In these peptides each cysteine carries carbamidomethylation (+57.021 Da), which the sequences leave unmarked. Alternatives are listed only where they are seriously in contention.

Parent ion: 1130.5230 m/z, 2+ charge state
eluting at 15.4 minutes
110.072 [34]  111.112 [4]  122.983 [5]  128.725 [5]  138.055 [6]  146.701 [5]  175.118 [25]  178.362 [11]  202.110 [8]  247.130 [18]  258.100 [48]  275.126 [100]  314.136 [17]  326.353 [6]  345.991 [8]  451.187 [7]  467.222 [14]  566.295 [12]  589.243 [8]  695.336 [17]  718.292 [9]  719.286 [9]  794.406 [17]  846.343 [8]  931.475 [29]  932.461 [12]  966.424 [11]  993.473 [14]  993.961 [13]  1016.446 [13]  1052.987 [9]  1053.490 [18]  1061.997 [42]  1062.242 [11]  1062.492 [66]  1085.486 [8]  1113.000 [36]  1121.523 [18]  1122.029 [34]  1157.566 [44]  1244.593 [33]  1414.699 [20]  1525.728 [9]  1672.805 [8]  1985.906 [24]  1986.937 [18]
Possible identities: {"HHGQEEQGLSPEHVEVYER": "very high"}
PTMs: none
Molecular formula: C96H142N30O34
Precursor error: +0.4 ppm
Explained intensity: 74%
Cleavages seen: 13 of 18
Protein match: Protamine-2 (PRM2, P04554)
Observed mass: 2259.031 Da
Specificity: one end was not made by the enzyme
Residues the ladder does not order: G3-E5, G8-L9, P11-E12, Y17-E18
Peak labels: 275.126 (b2), 1062.492 (y18++ 13C), 1157.566 (y9), 1061.997 (y18++), 110.072 (H immonium), 1122.029 (precursor-NH3++), 1244.593 (y10), 931.475 (y7), 175.118 (y1), 1985.906 (y17), 1414.699 (y12), 247.130 (a2), 1121.523 (precursor-H2O++), 1053.490 (y18-NH3++), 695.336 (y5), 314.136 (b3-H2O), 794.406 (y6), 467.222 (y3), 993.473 (y17++), 1016.446 (b9), 566.295 (y4), 1525.728 (y13-NH3), 718.292 (b6), 1052.987 (y18-H2O++), 846.343 (b7), 1085.486 (b10-H2O), 589.243 (b5)

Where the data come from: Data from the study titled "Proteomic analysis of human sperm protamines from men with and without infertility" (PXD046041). Origin (species): Homo sapiens. Hypotonic sperm lysis, reduction/alkylation, HCl acid extraction and TCA precipitation of protamines; SDS-PAGE protamine 1/2 bands digested with trypsin, chymotrypsin or elastase; nanoLC C18 30 min gradient, Orbitrap Fusion Lumos data-dependent MS/MS. Recorded for this sample: material: sperm; extract: acid-extracted protamines, gel bands of protamine 1 and 2. The protease used was trypsin. Instrument for these spectra: Orbitrap Fusion Lumos.